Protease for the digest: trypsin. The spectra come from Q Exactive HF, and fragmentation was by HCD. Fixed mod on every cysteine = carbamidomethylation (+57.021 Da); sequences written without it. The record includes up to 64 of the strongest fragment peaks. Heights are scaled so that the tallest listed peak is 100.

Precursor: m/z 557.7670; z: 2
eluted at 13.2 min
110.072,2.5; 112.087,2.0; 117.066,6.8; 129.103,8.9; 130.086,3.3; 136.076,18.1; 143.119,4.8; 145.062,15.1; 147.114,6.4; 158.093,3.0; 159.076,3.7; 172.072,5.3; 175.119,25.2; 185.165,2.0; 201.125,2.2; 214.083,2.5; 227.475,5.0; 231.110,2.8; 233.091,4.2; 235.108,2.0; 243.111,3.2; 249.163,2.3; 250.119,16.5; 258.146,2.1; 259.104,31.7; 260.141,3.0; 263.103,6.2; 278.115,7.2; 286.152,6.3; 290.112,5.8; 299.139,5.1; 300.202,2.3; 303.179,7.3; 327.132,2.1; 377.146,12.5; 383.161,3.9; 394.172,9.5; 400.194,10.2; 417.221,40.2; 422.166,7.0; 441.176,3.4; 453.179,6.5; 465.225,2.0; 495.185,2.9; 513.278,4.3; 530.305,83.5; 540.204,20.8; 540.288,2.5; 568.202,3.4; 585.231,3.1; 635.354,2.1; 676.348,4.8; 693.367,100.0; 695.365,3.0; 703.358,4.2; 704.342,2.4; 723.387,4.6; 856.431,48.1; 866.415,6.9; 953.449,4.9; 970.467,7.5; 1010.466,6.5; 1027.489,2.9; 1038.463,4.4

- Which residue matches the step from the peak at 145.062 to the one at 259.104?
  Gap 114.042: asparagine (N), residue mass 114.043.

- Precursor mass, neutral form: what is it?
  Computed: 1113.519 Da. Method: (m/z − 1.00728) × 2.

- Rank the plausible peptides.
  SGNYYINQR (firm, 99%)

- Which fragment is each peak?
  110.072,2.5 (unassigned); 112.087,2.0 (imm R-NH3); 117.066,6.8 (a2+); 129.103,8.9 (unassigned); 130.086,3.3 (unassigned); 136.076,18.1 (imm Y); 143.119,4.8 (unassigned); 145.062,15.1 (b2+); 147.114,6.4 (unassigned); 158.093,3.0 (y1-NH3+); 159.076,3.7 (unassigned); 172.072,5.3 (int GN); 175.119,25.2 (y1+); 185.165,2.0 (unassigned); 201.125,2.2 (unassigned); 214.083,2.5 (unassigned); 227.475,5.0 (unassigned); 231.110,2.8 (a3+); 233.091,4.2 (unassigned); 235.108,2.0 (unassigned); 243.111,3.2 (int NQ); 249.163,2.3 (unassigned); 250.119,16.5 (int NY-CO); 258.146,2.1 (unassigned); 259.104,31.7 (b3+); 260.141,3.0 (unassigned); 263.103,6.2 (unassigned); 278.115,7.2 (int NY); 286.152,6.3 (y2-NH3+); 290.112,5.8 (unassigned); 299.139,5.1 (int YY-CO); 300.202,2.3 (unassigned); 303.179,7.3 (y2+); 327.132,2.1 (int YY); 377.146,12.5 (unassigned); 383.161,3.9 (unassigned); 394.172,9.5 (a4+); 400.194,10.2 (y3-NH3+); 417.221,40.2 (y3+); 422.166,7.0 (b4+); 441.176,3.4 (int NYY); 453.179,6.5 (unassigned); 465.225,2.0 (unassigned); 495.185,2.9 (unassigned); 513.278,4.3 (y4-NH3+); 530.305,83.5 (y4+); 540.204,20.8 (unassigned); 540.288,2.5 (unassigned); 568.202,3.4 (b5-NH3+); 585.231,3.1 (b5+); 635.354,2.1 (unassigned); 676.348,4.8 (y5-NH3+); 693.367,100.0 (y5+); 695.365,3.0 (unassigned); 703.358,4.2 (unassigned); 704.342,2.4 (unassigned); 723.387,4.6 (unassigned); 856.431,48.1 (y6+); 866.415,6.9 (unassigned); 953.449,4.9 (y7-NH3+); 970.467,7.5 (y7+); 1010.466,6.5 (y8-NH3+); 1027.489,2.9 (y8+); 1038.463,4.4 (unassigned)

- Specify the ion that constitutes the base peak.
  What appears at m/z 693.367 is y5+, namely the last 5 residues (YINQR), charge 1+.

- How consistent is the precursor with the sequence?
  Calculated m/z: 557.7674; error: -0.8 ppm.

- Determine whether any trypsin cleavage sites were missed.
  The peptide contains none.